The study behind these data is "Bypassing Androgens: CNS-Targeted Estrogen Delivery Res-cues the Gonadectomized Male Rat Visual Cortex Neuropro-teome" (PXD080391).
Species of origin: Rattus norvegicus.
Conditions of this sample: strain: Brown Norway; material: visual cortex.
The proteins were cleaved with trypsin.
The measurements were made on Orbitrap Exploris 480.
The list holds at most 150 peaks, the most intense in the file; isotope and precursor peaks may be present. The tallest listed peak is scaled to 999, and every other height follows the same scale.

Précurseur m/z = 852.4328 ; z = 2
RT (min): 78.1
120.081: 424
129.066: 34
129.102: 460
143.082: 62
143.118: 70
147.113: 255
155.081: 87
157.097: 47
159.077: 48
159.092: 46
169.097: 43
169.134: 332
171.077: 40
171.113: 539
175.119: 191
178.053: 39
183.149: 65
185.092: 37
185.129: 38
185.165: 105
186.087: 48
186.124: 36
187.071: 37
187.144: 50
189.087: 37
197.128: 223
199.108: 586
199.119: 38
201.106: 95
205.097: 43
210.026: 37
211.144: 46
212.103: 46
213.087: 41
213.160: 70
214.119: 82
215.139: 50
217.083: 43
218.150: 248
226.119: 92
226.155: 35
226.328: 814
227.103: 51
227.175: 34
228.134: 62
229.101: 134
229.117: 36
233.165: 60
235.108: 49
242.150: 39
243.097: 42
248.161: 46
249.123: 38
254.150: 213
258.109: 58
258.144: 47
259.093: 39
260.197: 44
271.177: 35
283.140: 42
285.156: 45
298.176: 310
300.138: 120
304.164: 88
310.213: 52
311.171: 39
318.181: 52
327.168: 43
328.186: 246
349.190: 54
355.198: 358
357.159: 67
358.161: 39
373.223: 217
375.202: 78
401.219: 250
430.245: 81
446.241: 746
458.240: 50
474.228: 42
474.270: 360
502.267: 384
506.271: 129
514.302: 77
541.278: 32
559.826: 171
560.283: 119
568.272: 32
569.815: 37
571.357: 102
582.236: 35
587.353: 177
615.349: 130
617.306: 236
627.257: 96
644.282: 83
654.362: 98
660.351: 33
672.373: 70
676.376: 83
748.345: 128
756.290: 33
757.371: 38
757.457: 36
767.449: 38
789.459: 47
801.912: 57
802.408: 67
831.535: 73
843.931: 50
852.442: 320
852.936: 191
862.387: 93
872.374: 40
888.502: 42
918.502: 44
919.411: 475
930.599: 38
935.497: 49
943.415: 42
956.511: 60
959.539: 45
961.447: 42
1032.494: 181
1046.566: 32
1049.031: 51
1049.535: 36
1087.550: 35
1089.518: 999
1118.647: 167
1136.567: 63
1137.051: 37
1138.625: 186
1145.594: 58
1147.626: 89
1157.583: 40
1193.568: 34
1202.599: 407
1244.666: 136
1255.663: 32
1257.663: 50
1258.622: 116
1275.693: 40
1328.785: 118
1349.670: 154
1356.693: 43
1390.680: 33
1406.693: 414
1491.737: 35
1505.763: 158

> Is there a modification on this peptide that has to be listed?
No modification to report.

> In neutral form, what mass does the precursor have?
Multiplying (m/z − 1.00728) by 2 gives a neutral mass of 1702.851 Da.

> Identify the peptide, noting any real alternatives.
TPVGFIGLGNMGNPMAK [0.99]

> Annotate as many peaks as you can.
120.081 -> Imm-F, 129.102 -> y1-H2O, 147.113 -> y1, 157.097 -> int(VG), 169.134 -> int(PV-CO), 171.113 -> a2, 197.128 -> int(PV), 199.108 -> b2, 201.106 -> int(PM-CO), 205.097 -> int(GF), 212.103 -> int(NP), 218.150 -> y2, 228.134 -> int(GLG), 229.101 -> int(PM), 254.150 -> int(PVG), 285.156 -> int(LGN), 298.176 -> b3, 300.138 -> int(PMA), 304.164 -> int(VGF), 318.181 -> int(GFI), 349.190 -> y3, 355.198 -> b4, 375.202 -> int(GFIG), 401.219 -> int(PVGF), 446.241 -> y4, 474.270 -> a5, 502.267 -> b5, 514.302 -> int(PVGFI), 560.283 -> y5, 587.353 -> a6, 615.349 -> b6, 617.306 -> y6, 654.362 -> b7-H2O, 672.373 -> b7, 748.345 -> y7, 767.449 -> b8-H2O, 801.912 -> y16++, 802.408 -> y16++ isotope, 862.387 -> y8, 919.411 -> y9, 956.511 -> b10, 1032.494 -> y10, 1087.550 -> b11, 1089.518 -> y11, 1202.599 -> y12, 1258.622 -> b13, 1349.670 -> y13, 1406.693 -> y14, 1505.763 -> y15

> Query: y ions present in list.
y1, y2, y3, y4, y5, y6, y7, y8, y9, y10, y11, y12, y13, y14, y15 and y16.

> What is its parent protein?
3-hydroxyisobutyrate dehydrogenase, mitochondrial (Hibadh, P29266), residues 39 to 55.